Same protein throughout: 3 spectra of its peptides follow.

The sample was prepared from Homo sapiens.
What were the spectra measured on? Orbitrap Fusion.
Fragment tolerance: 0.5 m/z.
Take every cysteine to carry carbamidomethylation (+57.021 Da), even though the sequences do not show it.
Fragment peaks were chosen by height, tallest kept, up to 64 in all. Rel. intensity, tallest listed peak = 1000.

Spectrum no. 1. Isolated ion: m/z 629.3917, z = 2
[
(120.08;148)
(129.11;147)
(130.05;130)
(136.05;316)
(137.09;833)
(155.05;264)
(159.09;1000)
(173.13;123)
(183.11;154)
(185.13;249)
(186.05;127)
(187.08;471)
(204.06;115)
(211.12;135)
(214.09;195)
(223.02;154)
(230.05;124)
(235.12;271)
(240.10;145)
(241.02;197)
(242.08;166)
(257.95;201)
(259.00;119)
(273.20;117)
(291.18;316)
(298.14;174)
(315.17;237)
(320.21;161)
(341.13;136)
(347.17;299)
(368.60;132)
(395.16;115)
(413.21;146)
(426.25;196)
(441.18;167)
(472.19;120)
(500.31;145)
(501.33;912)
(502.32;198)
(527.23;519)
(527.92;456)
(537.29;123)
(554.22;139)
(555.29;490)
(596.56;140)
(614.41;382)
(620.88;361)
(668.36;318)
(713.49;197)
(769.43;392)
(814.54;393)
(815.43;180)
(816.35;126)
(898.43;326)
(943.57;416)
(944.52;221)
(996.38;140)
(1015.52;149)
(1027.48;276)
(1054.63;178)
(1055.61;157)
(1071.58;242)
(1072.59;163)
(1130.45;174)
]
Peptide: SVQETVLPIK(+8.01)K(+8.01)
P(correct): 99%
Matched peaks:
  155.05 y1
  291.18 y2
  501.33 y4
  614.41 y5
  713.49 y6
  814.54 y7
  943.57 y8
  1071.58 y9
  187.08 b2
  315.17 b3
  137.09 y1-H2O
  273.20 y2-H2O
  1054.63 y9-NH3
  298.14 b3-NH3
  426.25 b4-H2O
  527.23 b5-H2O
  159.09 a2
  502.32 y4 13C
  815.43 y7 13C
  944.52 y8 13C
  1072.59 y9 13C

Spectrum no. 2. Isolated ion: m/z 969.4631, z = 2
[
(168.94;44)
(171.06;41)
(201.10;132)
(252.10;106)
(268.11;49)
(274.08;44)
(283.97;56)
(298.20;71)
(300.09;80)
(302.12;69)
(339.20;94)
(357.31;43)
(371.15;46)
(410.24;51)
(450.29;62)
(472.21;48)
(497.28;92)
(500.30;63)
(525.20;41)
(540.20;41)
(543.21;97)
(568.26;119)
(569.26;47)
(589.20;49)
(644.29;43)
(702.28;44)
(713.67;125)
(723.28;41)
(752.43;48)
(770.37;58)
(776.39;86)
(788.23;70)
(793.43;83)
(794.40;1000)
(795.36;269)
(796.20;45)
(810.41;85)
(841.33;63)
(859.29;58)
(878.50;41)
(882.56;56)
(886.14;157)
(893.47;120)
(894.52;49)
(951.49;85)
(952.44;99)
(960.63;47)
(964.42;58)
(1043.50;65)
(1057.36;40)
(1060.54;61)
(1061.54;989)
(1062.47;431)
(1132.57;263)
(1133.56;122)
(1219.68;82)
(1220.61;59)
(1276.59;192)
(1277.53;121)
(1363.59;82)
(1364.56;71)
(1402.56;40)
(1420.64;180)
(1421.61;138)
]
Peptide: AETSEGSGSAPAVPEASASPK(+8.01)
P(correct): 99%
Matched peaks:
  252.10 y2
  339.20 y3
  410.24 y4
  497.28 y5
  568.26 y6
  794.40 y8
  893.47 y9
  964.42 y10
  1061.54 y11
  1132.57 y12
  1219.68 y13
  1276.59 y14
  1363.59 y15
  1420.64 y16
  201.10 b2
  302.12 b3
  776.39 y8-H2O
  1043.50 y11-H2O
  283.97 b3-H2O
  371.15 b4-H2O
  500.30 b5-H2O
  644.29 b7-H2O
  788.23 b9-H2O
  859.29 b10-H2O
  274.08 a3
  960.63 prec-H2O^2+
  569.26 y6 13C
  795.36 y8 13C
  894.52 y9 13C
  1062.47 y11 13C
  1133.56 y12 13C
  1220.61 y13 13C
  1277.53 y14 13C
  1364.56 y15 13C
  1421.61 y16 13C

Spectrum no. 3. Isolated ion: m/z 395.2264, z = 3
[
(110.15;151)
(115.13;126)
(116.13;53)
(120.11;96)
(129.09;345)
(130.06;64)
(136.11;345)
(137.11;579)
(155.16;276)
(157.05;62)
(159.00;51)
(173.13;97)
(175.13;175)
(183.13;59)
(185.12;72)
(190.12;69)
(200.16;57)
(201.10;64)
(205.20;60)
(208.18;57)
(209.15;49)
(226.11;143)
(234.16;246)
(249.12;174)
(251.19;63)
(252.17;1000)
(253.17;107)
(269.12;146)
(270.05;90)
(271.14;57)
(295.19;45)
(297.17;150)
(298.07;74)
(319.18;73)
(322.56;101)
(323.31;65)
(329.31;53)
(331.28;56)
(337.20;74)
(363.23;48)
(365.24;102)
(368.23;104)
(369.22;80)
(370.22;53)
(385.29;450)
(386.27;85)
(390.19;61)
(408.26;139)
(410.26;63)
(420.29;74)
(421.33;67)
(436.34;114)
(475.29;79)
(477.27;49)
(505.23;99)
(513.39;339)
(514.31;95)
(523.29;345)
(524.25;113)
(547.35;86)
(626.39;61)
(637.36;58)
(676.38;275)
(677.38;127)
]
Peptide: K(+8.01)AEADPQAIPK(+8.01)
P(correct): 99%
Matched peaks:
  155.16 y1
  252.17 y2
  365.24 y3
  436.34 y4
  331.28 y6^2+
  208.18 b2
  337.20 b3
  408.26 b4
  523.29 b5
  410.26 b8^2+
  137.11 y1-H2O
  234.16 y2-H2O
  547.35 y5-NH3
  319.18 b3-H2O

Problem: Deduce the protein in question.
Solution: Methyl-CpG-binding protein 2 (MECP2, P51608).

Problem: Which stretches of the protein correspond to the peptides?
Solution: AETSEGSGSAPAVPEASASPK (62-82), KAEADPQAIPK (256-266), SVQETVLPIKK (295-305).

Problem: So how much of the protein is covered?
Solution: Covered: 43 of 486 residues = 9%.